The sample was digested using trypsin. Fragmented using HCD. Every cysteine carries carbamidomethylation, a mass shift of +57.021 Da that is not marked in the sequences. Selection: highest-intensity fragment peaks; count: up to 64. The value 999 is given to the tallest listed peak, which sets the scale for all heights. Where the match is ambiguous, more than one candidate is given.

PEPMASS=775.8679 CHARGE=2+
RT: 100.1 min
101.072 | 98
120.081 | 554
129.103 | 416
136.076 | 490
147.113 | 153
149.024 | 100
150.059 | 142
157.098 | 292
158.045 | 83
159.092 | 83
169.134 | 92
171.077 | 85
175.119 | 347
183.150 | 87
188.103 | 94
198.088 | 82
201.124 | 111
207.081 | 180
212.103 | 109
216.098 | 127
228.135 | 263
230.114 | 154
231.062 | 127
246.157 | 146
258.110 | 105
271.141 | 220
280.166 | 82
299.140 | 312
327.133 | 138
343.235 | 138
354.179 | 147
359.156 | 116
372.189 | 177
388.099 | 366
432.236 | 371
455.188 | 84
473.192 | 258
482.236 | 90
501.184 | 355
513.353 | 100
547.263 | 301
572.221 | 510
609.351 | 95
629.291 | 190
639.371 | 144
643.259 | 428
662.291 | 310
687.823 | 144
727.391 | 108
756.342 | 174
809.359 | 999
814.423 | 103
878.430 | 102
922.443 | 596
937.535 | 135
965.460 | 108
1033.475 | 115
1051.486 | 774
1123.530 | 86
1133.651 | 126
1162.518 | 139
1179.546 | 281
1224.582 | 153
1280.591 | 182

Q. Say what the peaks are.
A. 175.119 (y1), 246.157 (y2), 432.236 (y3), 547.263 (y4), 662.291 (y5), 809.359 (y6), 922.443 (y7), 1051.486 (y8), 1179.546 (y9), 1280.591 (y10), 157.098 (b1), 271.141 (b2), 372.189 (b3), 629.291 (b5), 1033.475 (y8-H2O), 1162.518 (y9-NH3), 354.179 (b3-H2O), 482.236 (b4-H2O), 129.103 (a1), 188.103 (internal-NT-CO), 198.088 (internal-NT-H2O), 212.103 (internal-TQ-H2O), 216.098 (internal-NT), 230.114 (internal-TQ), 231.062 (internal-DD), 258.110 (internal-QE), 359.156 (internal-TQE), 101.072 (imm(Q)), 120.081 (imm(F)), 159.092 (imm(W))

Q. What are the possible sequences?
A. (carb)-LNTQEIFDDWAR (99%)

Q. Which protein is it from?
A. Cytoplasmic dynein 1 heavy chain 1 (DYNC1H1, Q14204), residues 693 to 704.

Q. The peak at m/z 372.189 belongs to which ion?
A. It is b3 at m/z 372.189: the first 3 residues (LNT), charge 1+.

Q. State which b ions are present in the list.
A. b1, b2, b3 and b5.

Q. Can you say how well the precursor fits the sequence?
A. Against the calculated m/z of 775.8653, the error is +3.3 ppm.